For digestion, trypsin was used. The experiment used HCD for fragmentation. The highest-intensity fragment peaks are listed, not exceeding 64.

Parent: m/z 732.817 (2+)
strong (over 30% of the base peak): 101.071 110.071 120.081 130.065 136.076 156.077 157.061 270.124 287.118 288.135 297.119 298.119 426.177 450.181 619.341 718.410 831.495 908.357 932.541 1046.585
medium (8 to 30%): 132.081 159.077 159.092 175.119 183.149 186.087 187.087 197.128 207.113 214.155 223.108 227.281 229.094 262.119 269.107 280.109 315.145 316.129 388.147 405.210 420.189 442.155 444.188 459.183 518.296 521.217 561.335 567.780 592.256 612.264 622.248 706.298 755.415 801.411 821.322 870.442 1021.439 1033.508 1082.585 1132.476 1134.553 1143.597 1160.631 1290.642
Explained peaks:
y1: 156.077
y2: 287.118
y3: 450.181
y4: 521.217
y5: 592.256
y6: 706.298
y7: 821.322
y8: 908.357
y9: 1021.439
b2: 316.129
b3: 444.188
y2-H2O: 269.107
y10-NH3: 1132.476
b2-H2O: 298.119
b3-H2O: 426.177
a2: 288.135
internal SDNA: 388.147
internal NAAY: 420.189
imm. Q: 101.071
imm. H: 110.071
imm. Y: 136.076
imm. W: 159.092
Leading candidate: EWQLSDNAAYMH - 99%
Mods: none
Formula: C64H89N17O21S
Theoretical neutral mass: 1463.6140 Da
Specificity: one end was not made by the enzyme
Residues the ladder does not order: E1-W2